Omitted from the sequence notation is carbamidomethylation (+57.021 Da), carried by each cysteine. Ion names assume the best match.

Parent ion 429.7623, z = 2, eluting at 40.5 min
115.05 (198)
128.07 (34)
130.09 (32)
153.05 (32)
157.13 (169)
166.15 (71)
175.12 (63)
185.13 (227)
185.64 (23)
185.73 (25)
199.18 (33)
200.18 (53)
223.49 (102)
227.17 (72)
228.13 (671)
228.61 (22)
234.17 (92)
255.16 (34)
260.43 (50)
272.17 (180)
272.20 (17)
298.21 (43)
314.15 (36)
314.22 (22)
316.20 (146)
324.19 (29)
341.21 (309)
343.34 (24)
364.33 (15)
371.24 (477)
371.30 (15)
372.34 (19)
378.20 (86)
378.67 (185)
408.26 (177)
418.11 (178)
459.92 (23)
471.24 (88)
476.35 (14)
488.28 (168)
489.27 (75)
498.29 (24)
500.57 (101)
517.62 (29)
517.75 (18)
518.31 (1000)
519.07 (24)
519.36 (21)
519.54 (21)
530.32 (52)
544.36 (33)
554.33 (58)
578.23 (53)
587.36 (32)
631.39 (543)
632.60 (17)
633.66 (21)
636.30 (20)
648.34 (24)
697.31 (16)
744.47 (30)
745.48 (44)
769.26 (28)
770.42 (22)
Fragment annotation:
  175.12 y1
  518.31 y4
  631.39 y5
  316.20 y5^2
  744.47 y6
  228.13 b2
  341.21 b3
  324.19 b3-17
Shortlist:
- NLLTKNR [90%]
Modifications: none; Molecular formula: C36H67N13O11; Precursor mass error: +2.0 ppm; Bond coverage: 4 of 6; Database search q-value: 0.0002; Protein: Exportin-7 (XPO7, Q9UIA9); Location: 1049-1055; Residues the ladder does not order: T4-N6

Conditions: Material from Homo sapiens was analysed. Recorded for this sample: strain: HepaRG; material: differentiated HepaRG cells. The digesting enzyme was trypsin. Tandem mass spectra were obtained on 6550 iFunnel Q-TOF LC/MS.